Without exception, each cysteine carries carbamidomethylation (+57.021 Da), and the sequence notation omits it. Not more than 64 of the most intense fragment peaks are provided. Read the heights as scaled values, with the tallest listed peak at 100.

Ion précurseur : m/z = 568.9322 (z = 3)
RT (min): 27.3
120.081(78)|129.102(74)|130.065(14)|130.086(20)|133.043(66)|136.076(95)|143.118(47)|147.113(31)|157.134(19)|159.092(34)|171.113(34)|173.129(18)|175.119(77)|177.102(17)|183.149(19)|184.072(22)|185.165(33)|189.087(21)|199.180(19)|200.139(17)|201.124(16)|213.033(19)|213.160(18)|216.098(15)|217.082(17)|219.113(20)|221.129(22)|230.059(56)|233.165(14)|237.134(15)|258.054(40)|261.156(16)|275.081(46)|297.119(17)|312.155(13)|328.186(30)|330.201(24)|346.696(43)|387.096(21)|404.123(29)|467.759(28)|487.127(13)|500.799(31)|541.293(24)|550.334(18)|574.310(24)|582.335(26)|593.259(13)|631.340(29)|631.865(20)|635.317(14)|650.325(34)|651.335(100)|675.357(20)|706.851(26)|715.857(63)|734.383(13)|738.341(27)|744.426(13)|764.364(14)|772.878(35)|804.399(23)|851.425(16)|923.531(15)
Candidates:
#1 CNEYGFLETPYRR (high)
Mods: only the fixed ones; Chemical formula: C75H109N21O23S; Share of listed intensity explained: 45%; Bond coverage: 7 of 12; Protein: DNA-directed RNA polymerase subunit beta (rpoB, B6ENR3); Residues: 581-593; Order not fixed by the main ion series: Y4-G5, L7-E8, T9-R12
Ions assigned:
120.081(78) "imm F"|129.102(74) "?"|130.065(14) "?"|130.086(20) "?"|133.043(66) "a1"|136.076(95) "imm Y"|143.118(47) "?"|147.113(31) "?"|157.134(19) "?"|159.092(34) "?"|171.113(34) "?"|173.129(18) "?"|175.119(77) "y1"|177.102(17) "?"|183.149(19) "?"|184.072(22) "?"|185.165(33) "?"|189.087(21) "?"|199.180(19) "?"|200.139(17) "?"|201.124(16) "?"|213.033(19) "?"|213.160(18) "?"|216.098(15) "?"|217.082(17) "?"|219.113(20) "?"|221.129(22) "?"|230.059(56) "?"|233.165(14) "?"|237.134(15) "?"|258.054(40) "b2-NH3"|261.156(16) "?"|275.081(46) "b2"|297.119(17) "?"|312.155(13) "?"|328.186(30) "?"|330.201(24) "?"|346.696(43) "y5++"|387.096(21) "b3-NH3"|404.123(29) "b3"|467.759(28) "y7++"|487.127(13) "?"|500.799(31) "?"|541.293(24) "y8++"|550.334(18) "?"|574.310(24) "y4-NH3"|582.335(26) "?"|593.259(13) "?"|631.340(29) "?"|631.865(20) "?"|635.317(14) "?"|650.325(34) "?"|651.335(100) "y10++"|675.357(20) "y5-NH3"|706.851(26) "y11-H2O++"|715.857(63) "y11++"|734.383(13) "?"|738.341(27) "?"|744.426(13) "?"|764.364(14) "y12-NH3++"|772.878(35) "y12++"|804.399(23) "y6-NH3"|851.425(16) "?"|923.531(15) "?"

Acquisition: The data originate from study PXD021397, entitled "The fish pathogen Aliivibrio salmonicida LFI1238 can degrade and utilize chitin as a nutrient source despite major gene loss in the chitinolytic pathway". The sample was taken from Aliivibrio salmonicida LFI1238. Sample details: strain: LFI1238; medium: minimal medium with 1% beta-chitin as sole carbon source; time: mid-exponential phase. Digestion was done with trypsin. Recorded with HCD fragmentation (instrument: Q Exactive).